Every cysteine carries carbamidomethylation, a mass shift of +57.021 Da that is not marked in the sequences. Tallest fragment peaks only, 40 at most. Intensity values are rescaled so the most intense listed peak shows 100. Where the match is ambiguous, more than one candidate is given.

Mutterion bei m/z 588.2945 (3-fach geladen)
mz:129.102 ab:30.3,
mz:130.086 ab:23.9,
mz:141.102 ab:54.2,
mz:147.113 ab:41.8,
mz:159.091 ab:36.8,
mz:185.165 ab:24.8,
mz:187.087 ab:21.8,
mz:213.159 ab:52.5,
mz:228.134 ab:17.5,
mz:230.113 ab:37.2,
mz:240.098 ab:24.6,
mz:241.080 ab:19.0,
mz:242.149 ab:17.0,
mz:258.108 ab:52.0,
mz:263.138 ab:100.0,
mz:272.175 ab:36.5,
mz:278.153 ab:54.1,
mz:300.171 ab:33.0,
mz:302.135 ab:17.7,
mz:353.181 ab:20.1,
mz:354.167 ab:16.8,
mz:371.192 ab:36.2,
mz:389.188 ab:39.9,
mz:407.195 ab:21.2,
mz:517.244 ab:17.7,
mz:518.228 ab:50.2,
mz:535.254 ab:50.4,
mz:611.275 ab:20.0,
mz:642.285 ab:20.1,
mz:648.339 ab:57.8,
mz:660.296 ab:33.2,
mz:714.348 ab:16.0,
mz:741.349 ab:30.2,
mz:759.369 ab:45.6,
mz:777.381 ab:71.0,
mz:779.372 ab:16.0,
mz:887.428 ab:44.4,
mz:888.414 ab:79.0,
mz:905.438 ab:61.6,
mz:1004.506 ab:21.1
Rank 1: LWGTSDVVQEIQEMK
Reliability: 99%
Runners-up: none found
Molecular formula: C77H123N19O26S; Calculated monoisotopic mass: 1761.8607 Da; Intensity explained: 77%; Source protein: Solute carrier family 2, facilitated glucose transporter member 3 (Slc2a3, P32037); Protein positions: 229-243; Precursor neutral mass: 1761.862 Da; Residues the ladder does not order: L1-W2, G3-D6
Assignments:
mz:129.102 ab:30.3 = y1-H2O,
mz:130.086 ab:23.9 = y1-NH3,
mz:141.102 ab:54.2 = ?,
mz:147.113 ab:41.8 = y1,
mz:159.091 ab:36.8 = imm. W,
mz:185.165 ab:24.8 = ?,
mz:187.087 ab:21.8 = ?,
mz:213.159 ab:52.5 = ?,
mz:228.134 ab:17.5 = internal VQ,
mz:230.113 ab:37.2 = internal QE-CO,
mz:240.098 ab:24.6 = internal QE-H2O,
mz:241.080 ab:19.0 = ?,
mz:242.149 ab:17.0 = internal IQ,
mz:258.108 ab:52.0 = internal QE,
mz:263.138 ab:100.0 = ?,
mz:272.175 ab:36.5 = a2,
mz:278.153 ab:54.1 = y2,
mz:300.171 ab:33.0 = b2,
mz:302.135 ab:17.7 = internal SDV,
mz:353.181 ab:20.1 = internal QEI-H2O,
mz:354.167 ab:16.8 = ?,
mz:371.192 ab:36.2 = internal QEI,
mz:389.188 ab:39.9 = y3-H2O,
mz:407.195 ab:21.2 = y3,
mz:517.244 ab:17.7 = y4-H2O,
mz:518.228 ab:50.2 = y4-NH3,
mz:535.254 ab:50.4 = y4,
mz:611.275 ab:20.0 = ?,
mz:642.285 ab:20.1 = b6-H2O,
mz:648.339 ab:57.8 = y5,
mz:660.296 ab:33.2 = b6,
mz:714.348 ab:16.0 = ?,
mz:741.349 ab:30.2 = b7-H2O,
mz:759.369 ab:45.6 = b7,
mz:777.381 ab:71.0 = y6,
mz:779.372 ab:16.0 = ?,
mz:887.428 ab:44.4 = y7-H2O,
mz:888.414 ab:79.0 = y7-NH3,
mz:905.438 ab:61.6 = y7,
mz:1004.506 ab:21.1 = y8

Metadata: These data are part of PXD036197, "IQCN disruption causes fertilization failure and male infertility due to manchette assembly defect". The sample analysed here came from Mus musculus. The study examines how loss of the IQ-motif protein IQCN causes sperm head defects and fertilization failure. Calmodulin was immunoprecipitated from testes of wild-type and Iqcn knockout mice (two per group) and co-precipitated proteins were quantified label-free by LC-MS to find calmodulin-binding proteins altered by IQCN loss. Conditions of this sample: strain: C57BL/6J; material: testis; time: 8 weeks of age; extract: calmodulin immunoprecipitation eluate. Digestion of the proteins employed trypsin. The peptides were measured on Q Exactive HF. The peak lists were processed by MaxQuant, which moves fragments of known charge to their 1+ m/z.